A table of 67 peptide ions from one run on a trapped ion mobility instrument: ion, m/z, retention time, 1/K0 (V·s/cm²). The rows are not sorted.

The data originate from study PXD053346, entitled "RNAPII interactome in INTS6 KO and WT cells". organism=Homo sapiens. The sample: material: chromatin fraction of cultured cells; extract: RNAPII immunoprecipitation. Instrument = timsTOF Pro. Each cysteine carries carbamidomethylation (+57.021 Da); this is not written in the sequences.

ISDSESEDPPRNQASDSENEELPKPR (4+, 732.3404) RT 13.1 min; 1/K0 = 0.887
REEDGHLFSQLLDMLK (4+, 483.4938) RT 41.8 min; 1/K0 = 0.762
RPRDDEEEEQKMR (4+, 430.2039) RT 5.3 min; 1/K0 = 0.739
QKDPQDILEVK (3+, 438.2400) RT 18.6 min; 1/K0 = 0.794
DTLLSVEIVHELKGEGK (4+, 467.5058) RT 31.8 min; 1/K0 = 0.789
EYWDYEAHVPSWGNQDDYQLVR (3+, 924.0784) RT 33.1 min; 1/K0 = 0.948
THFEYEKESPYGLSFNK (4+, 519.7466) RT 21.6 min; 1/K0 = 0.815
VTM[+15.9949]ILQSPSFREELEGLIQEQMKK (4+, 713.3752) RT 39.3 min; 1/K0 = 0.935
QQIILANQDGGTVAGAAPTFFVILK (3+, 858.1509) RT 42.6 min; 1/K0 = 1.135
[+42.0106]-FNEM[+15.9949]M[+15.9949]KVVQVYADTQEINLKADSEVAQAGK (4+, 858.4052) RT 26.0 min; 1/K0 = 1.062
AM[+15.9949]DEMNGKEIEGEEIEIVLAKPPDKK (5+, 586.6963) RT 26.6 min; 1/K0 = 0.827
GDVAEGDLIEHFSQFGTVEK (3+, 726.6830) RT 33.5 min; 1/K0 = 0.876
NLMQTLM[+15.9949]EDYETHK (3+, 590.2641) RT 30.7 min; 1/K0 = 0.816
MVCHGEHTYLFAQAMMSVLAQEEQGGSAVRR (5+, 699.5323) RT 37.2 min; 1/K0 = 0.971
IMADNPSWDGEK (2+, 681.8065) RT 18.0 min; 1/K0 = 0.926
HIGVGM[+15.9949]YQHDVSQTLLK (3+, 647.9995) RT 20.9 min; 1/K0 = 0.873
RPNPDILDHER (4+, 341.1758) RT 12.0 min; 1/K0 = 0.685
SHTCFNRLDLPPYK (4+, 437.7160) RT 20.3 min; 1/K0 = 0.752
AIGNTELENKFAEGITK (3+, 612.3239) RT 24.9 min; 1/K0 = 0.848
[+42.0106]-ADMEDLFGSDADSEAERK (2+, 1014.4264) RT 32.4 min; 1/K0 = 1.193
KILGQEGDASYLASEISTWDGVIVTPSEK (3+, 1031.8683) RT 40.3 min; 1/K0 = 1.041
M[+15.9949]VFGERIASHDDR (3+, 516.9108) RT 17.3 min; 1/K0 = 0.739
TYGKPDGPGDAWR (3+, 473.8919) RT 14.3 min; 1/K0 = 0.793
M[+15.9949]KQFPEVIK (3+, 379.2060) RT 16.0 min; 1/K0 = 0.726
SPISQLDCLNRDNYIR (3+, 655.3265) RT 26.4 min; 1/K0 = 0.855
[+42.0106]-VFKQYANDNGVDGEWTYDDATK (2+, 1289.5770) RT 27.4 min; 1/K0 = 1.267
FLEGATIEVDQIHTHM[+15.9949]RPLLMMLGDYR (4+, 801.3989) RT 41.9 min; 1/K0 = 0.978
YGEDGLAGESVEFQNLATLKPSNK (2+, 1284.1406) RT 31.2 min; 1/K0 = 1.244
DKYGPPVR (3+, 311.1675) RT 9.9 min; 1/K0 = 0.664
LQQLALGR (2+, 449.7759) RT 18.4 min; 1/K0 = 0.780
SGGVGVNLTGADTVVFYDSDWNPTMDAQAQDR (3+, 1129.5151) RT 39.8 min; 1/K0 = 1.074
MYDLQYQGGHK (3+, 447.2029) RT 15.0 min; 1/K0 = 0.747
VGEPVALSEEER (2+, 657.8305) RT 17.5 min; 1/K0 = 0.920
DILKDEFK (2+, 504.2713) RT 27.0 min; 1/K0 = 0.835
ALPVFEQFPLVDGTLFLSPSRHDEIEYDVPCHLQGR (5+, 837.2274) RT 42.6 min; 1/K0 = 1.006
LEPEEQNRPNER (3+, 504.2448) RT 7.3 min; 1/K0 = 0.756
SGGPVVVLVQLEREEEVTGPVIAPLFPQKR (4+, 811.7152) RT 42.6 min; 1/K0 = 1.072
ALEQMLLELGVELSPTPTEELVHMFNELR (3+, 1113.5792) RT 43.0 min; 1/K0 = 1.130
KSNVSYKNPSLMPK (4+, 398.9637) RT 12.6 min; 1/K0 = 0.751
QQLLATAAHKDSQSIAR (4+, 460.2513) RT 13.0 min; 1/K0 = 0.806
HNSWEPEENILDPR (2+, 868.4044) RT 25.2 min; 1/K0 = 1.067
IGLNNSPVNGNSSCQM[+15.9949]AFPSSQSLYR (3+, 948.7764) RT 27.3 min; 1/K0 = 0.970
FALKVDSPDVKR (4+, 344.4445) RT 17.1 min; 1/K0 = 0.720
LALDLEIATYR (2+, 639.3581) RT 34.6 min; 1/K0 = 0.928
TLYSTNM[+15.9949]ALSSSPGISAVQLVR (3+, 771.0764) RT 32.5 min; 1/K0 = 1.036
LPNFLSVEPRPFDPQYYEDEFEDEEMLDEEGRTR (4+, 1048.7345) RT 41.8 min; 1/K0 = 1.071
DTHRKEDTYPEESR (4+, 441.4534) RT 5.7 min; 1/K0 = 0.717
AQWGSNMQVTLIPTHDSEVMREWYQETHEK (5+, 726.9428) RT 33.5 min; 1/K0 = 0.910
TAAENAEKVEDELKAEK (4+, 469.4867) RT 18.6 min; 1/K0 = 0.762
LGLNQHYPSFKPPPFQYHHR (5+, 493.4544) RT 21.6 min; 1/K0 = 0.813
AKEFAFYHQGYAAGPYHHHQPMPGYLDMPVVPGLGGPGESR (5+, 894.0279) RT 29.1 min; 1/K0 = 1.123
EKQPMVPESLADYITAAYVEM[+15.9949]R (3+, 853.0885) RT 40.6 min; 1/K0 = 0.965
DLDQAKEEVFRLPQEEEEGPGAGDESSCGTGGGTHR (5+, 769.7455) RT 24.8 min; 1/K0 = 0.971
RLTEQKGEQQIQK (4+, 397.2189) RT 6.3 min; 1/K0 = 0.715
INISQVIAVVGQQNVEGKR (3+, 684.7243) RT 35.7 min; 1/K0 = 0.930
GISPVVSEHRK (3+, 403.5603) RT 8.0 min; 1/K0 = 0.698
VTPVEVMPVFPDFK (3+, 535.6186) RT 40.5 min; 1/K0 = 0.832
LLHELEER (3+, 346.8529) RT 13.7 min; 1/K0 = 0.695
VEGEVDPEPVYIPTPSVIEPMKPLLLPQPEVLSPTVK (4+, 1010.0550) RT 42.7 min; 1/K0 = 1.205
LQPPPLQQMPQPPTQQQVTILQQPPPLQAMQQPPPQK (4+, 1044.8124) RT 37.7 min; 1/K0 = 0.996
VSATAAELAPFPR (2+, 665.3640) RT 26.5 min; 1/K0 = 0.918
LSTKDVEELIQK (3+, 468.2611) RT 27.4 min; 1/K0 = 0.769
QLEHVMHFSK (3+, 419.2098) RT 13.0 min; 1/K0 = 0.733
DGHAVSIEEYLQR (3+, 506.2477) RT 26.5 min; 1/K0 = 0.790
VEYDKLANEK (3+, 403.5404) RT 11.9 min; 1/K0 = 0.722
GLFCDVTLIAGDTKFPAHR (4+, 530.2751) RT 32.6 min; 1/K0 = 0.791
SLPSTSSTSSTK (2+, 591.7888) RT 8.1 min; 1/K0 = 0.852